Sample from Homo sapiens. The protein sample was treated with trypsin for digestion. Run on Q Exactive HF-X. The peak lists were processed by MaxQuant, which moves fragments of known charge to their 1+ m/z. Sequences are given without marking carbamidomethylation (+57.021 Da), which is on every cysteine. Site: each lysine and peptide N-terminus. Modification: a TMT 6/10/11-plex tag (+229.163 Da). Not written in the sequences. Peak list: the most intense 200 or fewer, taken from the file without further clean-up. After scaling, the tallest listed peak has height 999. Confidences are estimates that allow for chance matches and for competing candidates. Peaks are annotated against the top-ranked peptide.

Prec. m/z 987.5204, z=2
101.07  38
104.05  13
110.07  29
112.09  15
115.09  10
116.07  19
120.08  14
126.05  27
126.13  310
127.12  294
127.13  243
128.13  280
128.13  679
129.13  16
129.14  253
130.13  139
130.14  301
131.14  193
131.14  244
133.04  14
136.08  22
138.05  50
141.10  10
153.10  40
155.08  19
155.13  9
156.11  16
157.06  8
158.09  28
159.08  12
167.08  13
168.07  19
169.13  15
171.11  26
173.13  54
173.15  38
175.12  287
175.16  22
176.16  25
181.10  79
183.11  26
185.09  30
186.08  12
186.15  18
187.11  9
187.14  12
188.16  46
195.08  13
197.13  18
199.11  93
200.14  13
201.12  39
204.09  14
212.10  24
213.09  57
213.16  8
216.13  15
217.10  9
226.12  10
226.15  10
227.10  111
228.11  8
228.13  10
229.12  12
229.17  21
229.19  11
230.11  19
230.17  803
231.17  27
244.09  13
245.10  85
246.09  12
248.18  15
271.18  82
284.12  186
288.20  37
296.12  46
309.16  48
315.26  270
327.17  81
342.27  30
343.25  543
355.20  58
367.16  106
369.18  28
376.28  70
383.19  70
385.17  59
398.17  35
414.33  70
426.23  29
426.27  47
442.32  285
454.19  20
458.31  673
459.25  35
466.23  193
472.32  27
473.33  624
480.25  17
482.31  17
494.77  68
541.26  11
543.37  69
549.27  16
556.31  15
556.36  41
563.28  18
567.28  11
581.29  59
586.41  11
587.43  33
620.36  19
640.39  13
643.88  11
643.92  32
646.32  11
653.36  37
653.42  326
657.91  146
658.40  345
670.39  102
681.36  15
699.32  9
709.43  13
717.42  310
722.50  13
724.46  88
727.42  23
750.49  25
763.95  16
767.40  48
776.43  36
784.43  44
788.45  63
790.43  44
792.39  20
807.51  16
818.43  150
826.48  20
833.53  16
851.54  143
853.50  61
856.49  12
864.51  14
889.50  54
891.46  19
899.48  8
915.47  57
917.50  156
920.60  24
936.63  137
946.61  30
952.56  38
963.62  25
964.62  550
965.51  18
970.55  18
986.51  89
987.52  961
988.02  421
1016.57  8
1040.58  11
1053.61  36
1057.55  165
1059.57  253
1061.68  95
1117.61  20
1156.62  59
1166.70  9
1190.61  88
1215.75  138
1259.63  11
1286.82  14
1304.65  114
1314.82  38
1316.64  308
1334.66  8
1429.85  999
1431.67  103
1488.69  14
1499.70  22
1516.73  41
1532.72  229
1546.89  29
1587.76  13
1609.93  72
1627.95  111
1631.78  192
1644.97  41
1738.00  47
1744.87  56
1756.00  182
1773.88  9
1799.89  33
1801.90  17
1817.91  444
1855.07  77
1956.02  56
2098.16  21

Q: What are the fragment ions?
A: 175.12 y1, 288.20 y2, 458.31 y4, 670.39 y6, 784.43 y7, 915.47 y8, 1057.55 y10, 1156.62 y11, 1316.64 y12, 1431.67 y13, 1532.72 y14, 1631.78 y15, 343.25 b1, 442.32 b2, 543.37 b3, 658.40 b4, 818.43 b5, 917.50 b6, 1059.57 b8, 1190.61 b9, 1304.65 b10, 1516.73 b12, 1587.76 b13, 158.09 y1-NH3, 271.18 y2-NH3, 556.31 y5-NH3, 653.36 y6-NH3, 767.40 y7-NH3, 640.39 b4-H2O, 899.48 b6-H2O, 1499.70 b12-NH3, 315.26 a1, 414.33 a2, 790.43 a5, 889.50 a6, 987.52 parent^2, 284.12 int. PDA, 383.19 int. PDAV, 398.17 int. NPDA, 104.05 imm M, 112.09 imm R-NH3, 133.04 imm C(cam), 230.17 tag ion, 126.13 reporter ion, 127.12 reporter ion, 127.13 reporter ion, 128.13 reporter ion, 128.13 reporter ion, 129.13 reporter ion, 129.14 reporter ion, 130.13 reporter ion, 130.14 reporter ion, 131.14 reporter ion, 131.14 reporter ion, 231.17 tag ion+i, 988.02 parent^2+i

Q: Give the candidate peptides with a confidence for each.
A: LVTDCVAAMNPDAVLR
Posterior probability: 0.99
Close rivals: nothing close

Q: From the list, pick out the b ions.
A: b1, b2, b3, b4, b5, b6, b8, b9, b10, b12 and b13.